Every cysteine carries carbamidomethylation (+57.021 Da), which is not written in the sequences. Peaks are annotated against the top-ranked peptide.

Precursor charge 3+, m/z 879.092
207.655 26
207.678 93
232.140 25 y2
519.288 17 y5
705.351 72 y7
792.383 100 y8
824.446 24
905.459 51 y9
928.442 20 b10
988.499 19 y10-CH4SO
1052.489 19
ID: AEASDVANAVLDGADALM[Oxidation]LSGETSVGR
Confidence: highly likely
Other contenders: n/a
Modified residues: oxidation on M18 | Formula: C107H179N31O44S | Calculated monoisotopic mass: 2634.2443 Da | Intensity explained: 65% | Cleavages seen: 6 of 26 | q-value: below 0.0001 | Protein: Pyruvate kinase (RAM_12555, A0A9R0NUS5) | Taxon: Amycolatopsis mediterranei | Neutral mass: 2634.254 Da | Residues the ladder does not order: A1-V10, L11-M18, G21-E22, T23-V25, G26-R27

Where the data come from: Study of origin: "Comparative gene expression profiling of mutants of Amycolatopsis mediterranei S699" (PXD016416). Species sampled: Amycolatopsis mediterranei S699. Enzymatic digestion was performed using trypsin. Acquisition instrument: Q Exactive.